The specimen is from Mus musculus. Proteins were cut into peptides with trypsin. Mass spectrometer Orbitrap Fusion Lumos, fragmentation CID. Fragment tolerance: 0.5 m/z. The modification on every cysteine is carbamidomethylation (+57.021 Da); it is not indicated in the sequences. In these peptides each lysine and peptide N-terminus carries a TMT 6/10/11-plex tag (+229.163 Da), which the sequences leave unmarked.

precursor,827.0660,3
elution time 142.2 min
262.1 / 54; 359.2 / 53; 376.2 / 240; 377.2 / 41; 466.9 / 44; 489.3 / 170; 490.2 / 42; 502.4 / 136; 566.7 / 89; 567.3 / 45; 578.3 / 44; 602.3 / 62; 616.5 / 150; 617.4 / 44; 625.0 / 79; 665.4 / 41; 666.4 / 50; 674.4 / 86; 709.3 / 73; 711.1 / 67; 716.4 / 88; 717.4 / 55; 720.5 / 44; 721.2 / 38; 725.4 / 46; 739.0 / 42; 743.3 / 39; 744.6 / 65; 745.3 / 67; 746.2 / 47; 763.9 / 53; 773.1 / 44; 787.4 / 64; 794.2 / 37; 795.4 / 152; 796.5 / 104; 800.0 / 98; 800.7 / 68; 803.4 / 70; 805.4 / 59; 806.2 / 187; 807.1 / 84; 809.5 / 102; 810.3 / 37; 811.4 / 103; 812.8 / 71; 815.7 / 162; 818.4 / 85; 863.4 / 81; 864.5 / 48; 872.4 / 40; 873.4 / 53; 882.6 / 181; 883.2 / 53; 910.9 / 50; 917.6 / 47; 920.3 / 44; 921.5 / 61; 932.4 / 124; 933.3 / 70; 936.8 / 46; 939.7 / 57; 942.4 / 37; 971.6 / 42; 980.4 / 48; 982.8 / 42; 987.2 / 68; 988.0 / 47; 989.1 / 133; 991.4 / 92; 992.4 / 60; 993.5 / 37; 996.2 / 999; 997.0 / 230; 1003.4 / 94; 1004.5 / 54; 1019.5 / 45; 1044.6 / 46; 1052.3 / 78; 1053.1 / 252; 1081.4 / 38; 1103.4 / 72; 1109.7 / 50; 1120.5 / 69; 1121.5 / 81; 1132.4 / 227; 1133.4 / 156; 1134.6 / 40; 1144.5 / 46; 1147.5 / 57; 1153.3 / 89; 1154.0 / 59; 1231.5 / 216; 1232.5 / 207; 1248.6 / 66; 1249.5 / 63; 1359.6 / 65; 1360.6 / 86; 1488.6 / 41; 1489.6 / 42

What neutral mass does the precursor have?
By the relation M = (m/z − 1.00728) × 3, M is 2478.176 Da.

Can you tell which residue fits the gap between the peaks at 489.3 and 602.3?
Observed 113.0, residue mass 113.1, matched to leucine or isoleucine (L/I).

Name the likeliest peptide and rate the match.
LSEDEEAEVQEQM[+15.9949]NLLNSR (prob. 99%)

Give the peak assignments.
262.1  y2
376.2  y3
489.3  y4
602.3  y5
716.4  y6
863.4  y7
991.4  y8
1120.5  y9
1248.6  y10
739.0  y12++
803.4  b5
932.4  b6
1003.4  b7
502.4  b7++
1132.4  b8
1231.5  b9
616.5  b9++
1359.6  b10
1488.6  b11
882.6  b13++
996.2  b15++
1153.3  b18++
800.0  b12-H2O++
674.4  y11++ or b4
377.2  y3 M+1
490.2  y4 M+1
864.5  y7 M+1
933.3  b6 M+1
992.4  y8 M+1
1004.5  b7 M+1
1133.4  b8 M+1
1232.5  b9 M+1
1249.5  y10 M+1
1489.6  b11 M+1

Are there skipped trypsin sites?
Missed sites: 0.

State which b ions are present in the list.
b5, b6, b7, b8, b9, b10, b11, b13, b15 and b18.